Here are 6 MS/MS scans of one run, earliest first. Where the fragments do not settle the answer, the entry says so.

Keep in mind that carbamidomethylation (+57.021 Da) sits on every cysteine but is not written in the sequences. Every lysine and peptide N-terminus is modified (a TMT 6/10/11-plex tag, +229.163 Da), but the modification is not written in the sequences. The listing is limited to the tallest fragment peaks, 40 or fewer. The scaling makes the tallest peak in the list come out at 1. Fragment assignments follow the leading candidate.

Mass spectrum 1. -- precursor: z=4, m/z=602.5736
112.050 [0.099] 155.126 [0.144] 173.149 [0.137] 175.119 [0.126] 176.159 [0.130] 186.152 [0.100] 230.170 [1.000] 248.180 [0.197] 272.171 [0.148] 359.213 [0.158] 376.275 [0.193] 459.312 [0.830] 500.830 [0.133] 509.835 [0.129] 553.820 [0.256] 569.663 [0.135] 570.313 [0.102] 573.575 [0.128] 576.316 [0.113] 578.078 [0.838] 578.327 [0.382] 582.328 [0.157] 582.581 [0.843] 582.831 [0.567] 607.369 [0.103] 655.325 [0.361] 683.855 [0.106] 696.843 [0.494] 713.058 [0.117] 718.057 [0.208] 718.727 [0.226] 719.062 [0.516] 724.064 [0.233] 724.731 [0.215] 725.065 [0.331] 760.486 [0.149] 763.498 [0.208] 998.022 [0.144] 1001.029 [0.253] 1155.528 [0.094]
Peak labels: 376.275 = y1+ +K; 459.312 = y4++ +PSK; 359.213 = b1+ +E; 655.325 = b8++; 500.830 = y5-H3PO4++; 696.843 = b9-H3PO4++; 578.078 = precursor-H3PO4++++; 230.170 = tag ion; 578.327 = precursor-H3PO4++++ M+1
Possible sequences:
1. ESSSCGKDT[Phospho]PSKK, likely
2. ES[Phospho]SSCGKDTPSKK, long shot
3. ESS[Phospho]SCGKDTPSKK, long shot
4. ESSS[Phospho]CGKDTPSKK, long shot
These differ only in where the modification sits.
Organism: Homo sapiens

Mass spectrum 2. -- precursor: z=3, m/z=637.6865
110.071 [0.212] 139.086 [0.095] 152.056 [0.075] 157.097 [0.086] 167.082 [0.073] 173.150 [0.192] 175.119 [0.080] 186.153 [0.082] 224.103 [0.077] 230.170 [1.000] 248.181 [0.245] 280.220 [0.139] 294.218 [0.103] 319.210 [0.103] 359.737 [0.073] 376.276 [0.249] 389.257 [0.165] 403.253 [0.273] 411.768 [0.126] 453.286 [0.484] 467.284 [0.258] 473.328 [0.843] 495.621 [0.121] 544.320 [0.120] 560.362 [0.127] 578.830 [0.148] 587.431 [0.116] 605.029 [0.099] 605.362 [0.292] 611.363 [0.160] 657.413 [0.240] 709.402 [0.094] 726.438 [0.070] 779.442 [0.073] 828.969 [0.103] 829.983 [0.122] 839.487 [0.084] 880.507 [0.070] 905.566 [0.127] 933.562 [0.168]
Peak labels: 376.276 = y1+ +K; 473.328 = y2+ +P; 560.362 = y3+ +S; 657.413 = y4+ +P; 587.431 = b1+ +K; 294.218 = b1++; 359.737 = b2++ +M; 403.253 = b3++ +S; 933.562 = b4+ +Q; 467.284 = b4++; 544.320 = b6++ +PG; 726.438 = y5-H3PO4+; 880.507 = y7-H3PO4+; 578.830 = b7-H3PO4++; 905.566 = a4+; 605.029 = precursor-H3PO4+++; 230.170 = tag ion
Possible sequences:
1. KMSQPGS[Phospho]PSPK, near certain
Modifications: phosphorylation on S7; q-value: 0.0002; Organism: Homo sapiens

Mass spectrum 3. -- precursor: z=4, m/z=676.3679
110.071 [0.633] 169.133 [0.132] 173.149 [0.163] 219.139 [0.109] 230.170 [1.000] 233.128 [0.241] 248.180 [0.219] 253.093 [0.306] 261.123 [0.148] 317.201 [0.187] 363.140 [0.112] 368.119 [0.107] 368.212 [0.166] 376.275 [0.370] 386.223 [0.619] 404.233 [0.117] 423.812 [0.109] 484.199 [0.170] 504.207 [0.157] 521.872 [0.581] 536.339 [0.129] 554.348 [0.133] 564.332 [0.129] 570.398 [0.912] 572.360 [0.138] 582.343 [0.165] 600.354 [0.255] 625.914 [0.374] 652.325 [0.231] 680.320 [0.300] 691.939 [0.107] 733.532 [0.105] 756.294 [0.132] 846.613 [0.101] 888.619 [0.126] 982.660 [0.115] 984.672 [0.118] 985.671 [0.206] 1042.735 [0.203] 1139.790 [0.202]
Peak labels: 376.275 = y1+ +K; 733.532 = y2+ +K; 846.613 = y3+ +L; 423.812 = y3++; 1042.735 = y5+ +PV; 521.872 = y5++; 1139.790 = y6+ +P; 570.398 = y6++; 691.939 = y8++ +DQ; 317.201 = b1+ +S; 484.199 = b2+ +S[Phospho]; 680.320 = b4+ +PV; 625.914 = y7-NH3++; 386.223 = b2-H3PO4+; 582.343 = b4-H3PO4+; 652.325 = a4+; 233.128 = internal-PY-CO; 253.093 = internal-DH; 261.123 = internal-PY; 368.119 = internal-DHD; 504.207 = internal-PYQD; 756.294 = internal-PYQDHD; 110.071 = H immonium; 230.170 = tag ion
Possible sequences:
1. SS[Phospho]PVPYQDHDQPPVLKK, very likely
Modifications: phosphorylation on S2; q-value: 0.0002; Organism: Homo sapiens

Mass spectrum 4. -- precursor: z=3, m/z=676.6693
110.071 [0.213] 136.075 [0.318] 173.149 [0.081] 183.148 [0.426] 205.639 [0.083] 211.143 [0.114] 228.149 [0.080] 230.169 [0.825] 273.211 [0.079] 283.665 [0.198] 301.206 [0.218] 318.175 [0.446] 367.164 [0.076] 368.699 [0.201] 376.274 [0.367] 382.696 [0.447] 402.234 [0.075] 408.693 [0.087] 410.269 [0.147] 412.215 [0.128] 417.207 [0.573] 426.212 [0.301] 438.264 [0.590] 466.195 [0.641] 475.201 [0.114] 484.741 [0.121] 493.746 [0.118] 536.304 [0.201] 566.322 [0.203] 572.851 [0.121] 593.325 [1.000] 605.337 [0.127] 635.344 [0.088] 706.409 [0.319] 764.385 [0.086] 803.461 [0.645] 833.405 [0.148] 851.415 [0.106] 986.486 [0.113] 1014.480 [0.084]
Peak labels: 376.274 = y1+ +K; 536.304 = y2+ +C; 593.325 = y3+ +G; 706.409 = y4+ +I; 803.461 = y5+ +P; 402.234 = y5++; 301.206 = b1+ +A; 438.264 = b2+ +H; 566.322 = b3+ +Q; 283.665 = b3++; 367.164 = b4++ +S[Phospho]; 475.201 = b6++ +ES; 635.344 = b4-H3PO4+; 318.175 = b4-H3PO4++; 764.385 = b5-H3PO4+; 382.696 = b5-H3PO4++; 851.415 = b6-H3PO4+; 426.212 = b6-H3PO4++; 466.195 = b6-H2O++; 1014.480 = b7-H3PO4+; 273.211 = a1+; 410.269 = a2+; 183.148 = internal-LP-CO; 211.143 = internal-LP; 110.071 = H immonium; 136.075 = Y immonium; 230.169 = tag ion
Possible sequences:
1. AHQS[Phospho]ESYLPIGCK, near certain
Modifications: phosphorylation on S4; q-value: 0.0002; Organism: Homo sapiens

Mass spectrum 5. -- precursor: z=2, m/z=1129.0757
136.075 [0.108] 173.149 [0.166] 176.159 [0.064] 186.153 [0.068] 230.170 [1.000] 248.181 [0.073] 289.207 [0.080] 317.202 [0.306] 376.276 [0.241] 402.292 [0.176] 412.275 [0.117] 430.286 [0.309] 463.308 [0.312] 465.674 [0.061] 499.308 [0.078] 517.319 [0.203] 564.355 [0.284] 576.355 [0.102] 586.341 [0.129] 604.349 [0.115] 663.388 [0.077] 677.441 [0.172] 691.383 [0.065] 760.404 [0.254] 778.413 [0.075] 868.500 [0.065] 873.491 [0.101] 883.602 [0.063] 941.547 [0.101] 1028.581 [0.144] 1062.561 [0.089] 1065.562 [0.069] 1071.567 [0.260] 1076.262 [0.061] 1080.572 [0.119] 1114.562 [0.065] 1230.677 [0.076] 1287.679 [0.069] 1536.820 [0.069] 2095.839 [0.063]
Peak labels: 376.276 = y1+ +K; 463.308 = y2+ +S; 564.355 = y3+ +T; 677.441 = y4+ +L; 941.547 = y6+ +TY; 1028.581 = y7+ +S; 317.202 = b1+ +S; 430.286 = b2+ +L; 517.319 = b3+ +S; 604.349 = b4+ +S; 691.383 = b5+ +S; 778.413 = b6+ +S; 412.275 = b2-H2O+; 499.308 = b3-H2O+; 586.341 = b4-H2O+; 760.404 = b6-H2O+; 873.491 = b7-H2O+; 289.207 = a1+; 402.292 = a2+; 576.355 = a4+; 663.388 = a5+; 136.075 = Y immonium; 230.170 = tag ion
Possible sequences:
1. SLSSSSIGS[Phospho]NSTYLTSK, likely
2. SLSSSS[Phospho]IGSNSTYLTSK, long shot
These differ only in where the modification sits.
Organism: Homo sapiens

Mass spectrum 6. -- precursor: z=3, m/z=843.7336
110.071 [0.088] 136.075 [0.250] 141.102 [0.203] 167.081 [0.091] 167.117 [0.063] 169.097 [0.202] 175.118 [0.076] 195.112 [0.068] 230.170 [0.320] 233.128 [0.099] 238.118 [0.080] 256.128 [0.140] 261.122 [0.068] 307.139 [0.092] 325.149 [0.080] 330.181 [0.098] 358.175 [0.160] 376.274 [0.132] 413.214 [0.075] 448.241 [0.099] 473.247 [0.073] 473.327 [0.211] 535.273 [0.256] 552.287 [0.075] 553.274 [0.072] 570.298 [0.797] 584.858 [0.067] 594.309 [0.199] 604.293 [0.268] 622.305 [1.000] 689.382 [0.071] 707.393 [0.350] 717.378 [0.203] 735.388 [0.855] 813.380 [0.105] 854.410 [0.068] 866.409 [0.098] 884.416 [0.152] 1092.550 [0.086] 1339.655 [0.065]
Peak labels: 175.118 = y1+ +R; 473.247 = y5+; 570.298 = y6+ +P; 448.241 = b2+ +SM; 535.273 = b3+ +S; 622.305 = b4+ +S; 735.388 = b5+ +I; 1092.550 = b8+ +PPY; 552.287 = y6-H2O+; 553.274 = y6-NH3+; 813.380 = y9-H3PO4+; 884.416 = y10-H3PO4+; 1339.655 = y15-H3PO4+; 604.293 = b4-H2O+; 717.378 = b5-H2O+; 594.309 = a4+; 707.393 = a5+; 141.102 = internal-PA-CO; 167.117 = internal-PP-CO; 169.097 = internal-PA; 195.112 = internal-PP; 233.128 = internal-PY-CO; 238.118 = internal-PAS-H2O; 256.128 = internal-PAS; 261.122 = internal-PY; 358.175 = internal-PPY; 136.075 = Y immonium; 230.170 = tag ion
Possible sequences:
1. SMSSIPPYPASSLASSS[Phospho]PPGSGR, toss-up
2. SMSSIPPYPASSLASS[Phospho]SPPGSGR, long shot
3. SMSSIPPYPASSLAS[Phospho]SSPPGSGR, long shot
These differ only in where the modification sits.
Organism: Homo sapiens

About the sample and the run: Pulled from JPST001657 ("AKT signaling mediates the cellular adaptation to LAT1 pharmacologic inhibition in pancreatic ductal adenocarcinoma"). Sampled organism(s): Homo sapiens. Protease: trypsin. MS/MS acquired on Q Exactive.